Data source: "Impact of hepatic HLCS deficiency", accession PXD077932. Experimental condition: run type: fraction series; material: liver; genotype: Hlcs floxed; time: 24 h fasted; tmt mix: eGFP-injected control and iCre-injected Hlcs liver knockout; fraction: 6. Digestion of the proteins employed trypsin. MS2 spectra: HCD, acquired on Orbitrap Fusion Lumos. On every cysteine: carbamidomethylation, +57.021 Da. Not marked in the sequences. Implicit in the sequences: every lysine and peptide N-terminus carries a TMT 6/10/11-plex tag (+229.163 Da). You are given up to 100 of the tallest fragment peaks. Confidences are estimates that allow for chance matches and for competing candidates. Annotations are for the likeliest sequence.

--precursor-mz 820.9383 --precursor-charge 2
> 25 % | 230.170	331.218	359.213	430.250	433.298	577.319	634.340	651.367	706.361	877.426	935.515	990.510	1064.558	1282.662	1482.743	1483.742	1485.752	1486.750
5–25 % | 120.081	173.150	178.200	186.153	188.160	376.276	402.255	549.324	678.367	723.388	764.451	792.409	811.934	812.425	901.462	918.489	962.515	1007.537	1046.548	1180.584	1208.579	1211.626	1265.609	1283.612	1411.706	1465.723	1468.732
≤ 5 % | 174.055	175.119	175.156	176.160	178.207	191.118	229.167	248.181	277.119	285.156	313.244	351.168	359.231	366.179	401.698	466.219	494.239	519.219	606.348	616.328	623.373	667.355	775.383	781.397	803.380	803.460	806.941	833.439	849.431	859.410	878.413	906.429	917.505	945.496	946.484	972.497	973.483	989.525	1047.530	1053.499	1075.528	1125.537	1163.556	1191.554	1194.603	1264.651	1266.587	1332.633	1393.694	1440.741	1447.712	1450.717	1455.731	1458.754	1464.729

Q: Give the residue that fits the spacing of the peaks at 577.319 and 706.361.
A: Delta = 129.042; match: glutamate (E) (residue mass 129.043).

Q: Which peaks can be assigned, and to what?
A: {"376.276": "y1", "433.298": "y2", "651.367": "y3", "764.451": "y4", "935.515": "y6", "1064.558": "y7", "1211.626": "y8", "1282.662": "y9", "359.213": "b1", "430.250": "b2", "577.319": "b3", "706.361": "b4", "877.426": "b6", "990.510": "b7", "1208.579": "b8", "1265.609": "b9", "634.340": "y3-NH3", "918.489": "y6-NH3", "1046.548": "y7-H2O", "1047.530": "y7-NH3", "1194.603": "y8-NH3", "1264.651": "y9-H2O", "803.380": "b5-NH3", "859.410": "b6-H2O", "972.497": "b7-H2O", "973.483": "b7-NH3", "1191.554": "b8-NH3", "331.218": "a1", "402.255": "a2", "549.324": "a3", "678.367": "a4", "849.431": "a6", "962.515": "a7", "1180.584": "a8", "811.934": "precursor-H2O²⁺", "812.425": "precursor-NH3²⁺", "277.119": "internal FE", "285.156": "internal NGL", "120.081": "imm(F)", "230.170": "tag ion"}

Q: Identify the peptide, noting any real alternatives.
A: EAFENGLW(diox)GK, 90%